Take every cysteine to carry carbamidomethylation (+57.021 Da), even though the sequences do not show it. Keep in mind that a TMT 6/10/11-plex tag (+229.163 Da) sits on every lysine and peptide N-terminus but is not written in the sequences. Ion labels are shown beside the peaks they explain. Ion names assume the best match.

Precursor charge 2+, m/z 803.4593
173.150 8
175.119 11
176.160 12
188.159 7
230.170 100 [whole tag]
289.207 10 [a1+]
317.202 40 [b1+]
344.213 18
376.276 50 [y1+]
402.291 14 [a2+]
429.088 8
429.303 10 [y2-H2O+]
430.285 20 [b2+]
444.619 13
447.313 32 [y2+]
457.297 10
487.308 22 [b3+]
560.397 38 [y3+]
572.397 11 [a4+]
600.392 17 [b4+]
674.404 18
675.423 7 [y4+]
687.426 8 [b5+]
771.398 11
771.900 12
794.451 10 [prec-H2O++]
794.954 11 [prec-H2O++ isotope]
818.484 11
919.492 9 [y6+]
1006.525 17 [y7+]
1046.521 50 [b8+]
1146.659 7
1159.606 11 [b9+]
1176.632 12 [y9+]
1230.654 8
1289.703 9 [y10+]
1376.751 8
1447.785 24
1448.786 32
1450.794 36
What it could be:
- SLGLSDEDIAK - 99%
Mods: only the fixed ones
Chemical formula: C64[13C]8H122N14[15N]2O24
Explained intensity: 67%
Cleavages seen: 9 of 10
Neutral mass: 1604.904 Da
Order not shown by the fragments: D6-E7

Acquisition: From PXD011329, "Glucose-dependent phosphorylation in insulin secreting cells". Sample origin: Rattus norvegicus. Sample conditions: strain: INS-1E; material: cell lysate; medium: Krebs-Ringer bicarbonate HEPES buffer; multiplexed conditions: high glucose 16.7 mM and low glucose 2.5 mM at 5, 30 and 60 min. Protease: trypsin. Spectra from LTQ Orbitrap Elite.